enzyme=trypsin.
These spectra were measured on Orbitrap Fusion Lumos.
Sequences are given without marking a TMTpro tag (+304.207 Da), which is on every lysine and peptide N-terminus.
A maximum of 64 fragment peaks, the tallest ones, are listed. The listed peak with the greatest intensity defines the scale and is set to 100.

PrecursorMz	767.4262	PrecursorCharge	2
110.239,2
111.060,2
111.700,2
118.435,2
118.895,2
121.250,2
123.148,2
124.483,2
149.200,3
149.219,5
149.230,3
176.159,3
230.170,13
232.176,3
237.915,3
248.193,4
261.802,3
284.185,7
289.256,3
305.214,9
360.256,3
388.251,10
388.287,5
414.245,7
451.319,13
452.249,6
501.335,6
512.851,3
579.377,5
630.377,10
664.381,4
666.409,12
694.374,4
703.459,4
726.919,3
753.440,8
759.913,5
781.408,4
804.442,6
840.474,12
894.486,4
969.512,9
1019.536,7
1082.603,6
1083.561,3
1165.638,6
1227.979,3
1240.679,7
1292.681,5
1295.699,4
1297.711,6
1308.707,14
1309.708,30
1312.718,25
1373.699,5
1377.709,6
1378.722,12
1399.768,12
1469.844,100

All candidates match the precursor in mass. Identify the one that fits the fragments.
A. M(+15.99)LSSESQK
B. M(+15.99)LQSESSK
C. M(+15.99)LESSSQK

M(+15.99)LESSSQK (C).

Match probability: 99%
Annotation: 305.214 tag ion, 451.319 y1, 452.249 b1, 501.335 b2-CH4SO, 579.377 y2, 630.377 b3-CH4SO, 666.409 y3, 694.374 b3, 753.440 y4, 781.408 b4, 804.442 b5-CH4SO, 840.474 y5, 969.512 y6, 1019.536 b7-CH4SO, 1082.603 y7